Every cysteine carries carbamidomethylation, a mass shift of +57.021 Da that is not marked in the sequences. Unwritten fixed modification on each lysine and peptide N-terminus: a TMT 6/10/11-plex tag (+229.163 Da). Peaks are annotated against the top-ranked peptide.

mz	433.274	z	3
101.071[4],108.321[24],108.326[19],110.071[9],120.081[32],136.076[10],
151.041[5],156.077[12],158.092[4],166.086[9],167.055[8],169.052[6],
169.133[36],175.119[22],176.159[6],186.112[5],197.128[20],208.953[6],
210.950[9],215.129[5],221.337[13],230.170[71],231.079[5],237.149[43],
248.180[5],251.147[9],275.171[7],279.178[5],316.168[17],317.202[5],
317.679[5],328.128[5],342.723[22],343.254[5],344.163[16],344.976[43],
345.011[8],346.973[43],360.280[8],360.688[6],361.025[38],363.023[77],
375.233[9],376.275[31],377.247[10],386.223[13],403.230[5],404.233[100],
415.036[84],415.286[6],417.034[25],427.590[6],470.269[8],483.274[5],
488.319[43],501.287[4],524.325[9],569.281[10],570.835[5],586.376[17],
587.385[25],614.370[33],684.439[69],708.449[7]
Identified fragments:
175.119 y1 +R
375.233 y3 +TV
488.319 y4 +L
587.385 y5 +V
684.439 y6 +P
342.723 y6^2+
317.202 b1 +S
404.233 b2 +S
501.287 b3 +P
614.370 b4 +I
158.092 y1-NH3
386.223 b2-H2O
483.274 b3-H2O
586.376 a4
230.170 tag ion
What it could be:
1. SSPIPVLTVR | 99%
Modified residues: only the fixed ones | Molecular formula: C56[13C]4H105N14[15N]O16 | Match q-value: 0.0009 | Protein match: Universal stress protein (DQK91_14600, A0A6P1ZEU8) | Residues: 135-144 | Order taken from the database: T8-V9

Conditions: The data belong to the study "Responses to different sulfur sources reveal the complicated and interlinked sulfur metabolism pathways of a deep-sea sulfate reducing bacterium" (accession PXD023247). The sample was taken from Oceanidesulfovibrio marinus. Cells lysed by sonication in 8 M urea; reduced, alkylated, trypsin digested; TMT labelled, pooled; high-pH reverse-phase fractionation; nanoLC-MS/MS on Q Exactive Plus, NSI positive mode, data-dependent acquisition. Recorded for this sample: run type: fraction series; strain: CS1; material: cells. The enzyme used for digestion was trypsin. Data were collected with HCD fragmentation on Q Exactive Plus.